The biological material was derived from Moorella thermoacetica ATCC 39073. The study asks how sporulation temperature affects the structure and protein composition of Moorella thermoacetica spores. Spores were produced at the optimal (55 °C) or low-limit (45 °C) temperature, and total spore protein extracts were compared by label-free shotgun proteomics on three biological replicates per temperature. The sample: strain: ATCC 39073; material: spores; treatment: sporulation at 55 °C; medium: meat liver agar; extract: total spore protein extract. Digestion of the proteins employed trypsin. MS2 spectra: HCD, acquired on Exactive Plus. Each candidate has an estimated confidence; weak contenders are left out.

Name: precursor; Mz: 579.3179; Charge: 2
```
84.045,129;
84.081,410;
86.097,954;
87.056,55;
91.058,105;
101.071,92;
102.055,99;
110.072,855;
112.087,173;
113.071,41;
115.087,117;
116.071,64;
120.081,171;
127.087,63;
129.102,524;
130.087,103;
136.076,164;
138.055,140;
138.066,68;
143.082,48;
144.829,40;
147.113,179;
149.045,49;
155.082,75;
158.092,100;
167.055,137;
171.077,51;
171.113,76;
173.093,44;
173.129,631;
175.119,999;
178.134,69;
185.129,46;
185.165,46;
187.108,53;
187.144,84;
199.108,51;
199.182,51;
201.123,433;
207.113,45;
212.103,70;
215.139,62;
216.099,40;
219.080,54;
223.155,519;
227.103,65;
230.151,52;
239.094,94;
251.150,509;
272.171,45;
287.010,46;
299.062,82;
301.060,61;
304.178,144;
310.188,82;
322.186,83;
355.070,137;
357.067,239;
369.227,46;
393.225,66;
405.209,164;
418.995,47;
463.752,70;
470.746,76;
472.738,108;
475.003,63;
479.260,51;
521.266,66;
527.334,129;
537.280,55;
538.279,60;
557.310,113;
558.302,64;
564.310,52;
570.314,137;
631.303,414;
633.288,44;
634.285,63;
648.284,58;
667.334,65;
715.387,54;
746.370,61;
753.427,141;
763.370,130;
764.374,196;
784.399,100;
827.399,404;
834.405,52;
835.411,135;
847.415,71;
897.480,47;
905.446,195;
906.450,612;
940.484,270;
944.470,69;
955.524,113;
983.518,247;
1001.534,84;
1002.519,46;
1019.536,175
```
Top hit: SLIGRPETER - strong
Elemental formula: C48H84N16O17
Backbone bonds with an ion: 4 of 9
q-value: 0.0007
Precursor neutral mass: 1156.621 Da
What each peak is: 84.045 -> E-18 immonium; 86.097 -> L/I immonium; 102.055 -> E immonium; 112.087 -> R-17 immonium; 158.092 -> y1-17; 173.129 -> a2; 175.119 -> y1; 201.123 -> b2; 304.178 -> b6-17^2; 405.209 -> y3; 470.746 -> y8-17^2; 479.260 -> y8^2; 527.334 -> b5; 570.314 -> parent-18^2; 631.303 -> y5; 753.427 -> b7; 827.399 -> y7-17; 940.484 -> y8-17; 955.524 -> a9; 983.518 -> b9